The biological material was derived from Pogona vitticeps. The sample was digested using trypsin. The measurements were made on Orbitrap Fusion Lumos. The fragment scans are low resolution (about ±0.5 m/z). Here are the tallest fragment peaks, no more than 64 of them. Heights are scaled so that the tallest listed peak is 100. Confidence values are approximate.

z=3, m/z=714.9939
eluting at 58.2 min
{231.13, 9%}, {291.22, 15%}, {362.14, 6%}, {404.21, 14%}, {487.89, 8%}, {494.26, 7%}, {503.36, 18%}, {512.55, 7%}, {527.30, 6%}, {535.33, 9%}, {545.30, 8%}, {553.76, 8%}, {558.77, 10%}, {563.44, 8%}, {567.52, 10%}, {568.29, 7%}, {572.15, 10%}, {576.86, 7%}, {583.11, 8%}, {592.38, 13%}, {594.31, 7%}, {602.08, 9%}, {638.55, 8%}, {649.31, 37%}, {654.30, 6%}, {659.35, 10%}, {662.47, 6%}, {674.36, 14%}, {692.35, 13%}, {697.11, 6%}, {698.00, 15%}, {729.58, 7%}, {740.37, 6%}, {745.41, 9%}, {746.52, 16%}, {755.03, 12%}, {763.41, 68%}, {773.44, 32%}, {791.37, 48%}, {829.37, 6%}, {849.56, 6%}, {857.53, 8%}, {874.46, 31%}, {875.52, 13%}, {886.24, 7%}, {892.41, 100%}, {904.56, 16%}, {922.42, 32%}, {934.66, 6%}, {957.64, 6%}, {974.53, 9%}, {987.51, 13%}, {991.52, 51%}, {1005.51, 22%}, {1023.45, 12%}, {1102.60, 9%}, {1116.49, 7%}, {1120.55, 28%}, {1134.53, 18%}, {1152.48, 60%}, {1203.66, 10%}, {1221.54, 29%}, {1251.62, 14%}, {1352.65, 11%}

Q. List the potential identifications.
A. EKGDDFVMTEVENGGMLGSK (prob. 99%)

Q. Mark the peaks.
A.
m/z 892.41: y9
m/z 763.41: y8
m/z 1152.48: b10
m/z 991.52: y10
m/z 791.37: b7
m/z 649.31: y7
m/z 773.44: b7-H2O
m/z 922.42: b8
m/z 874.46: y9-H2O
m/z 1221.54: y12
m/z 1120.55: y11
m/z 1005.51: b9-H2O
m/z 1134.53: b10-H2O
m/z 291.22: y3
m/z 404.21: y4
m/z 674.36: b6-H2O
m/z 1251.62: b11
m/z 875.52: y9-H2O 13C
m/z 592.38: y6
m/z 692.35: b6
m/z 1023.45: b9
m/z 1352.65: y13
m/z 745.41: y8-H2O
m/z 535.33: y5
m/z 857.53: y16++
m/z 545.30: b5
m/z 576.86: b10++
m/z 934.66: y18-H2O++
m/z 527.30: b5-H2O

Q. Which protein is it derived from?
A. Pyruvate kinase (PKM, A0ABM5EXZ5), residues 225 to 244.

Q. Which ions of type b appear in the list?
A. b5, b6, b7, b8, b9, b10 and b11.

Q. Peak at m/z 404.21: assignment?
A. The peak at m/z 404.21 comes from y4, that is, the last 4 residues (LGSK), charge 1+.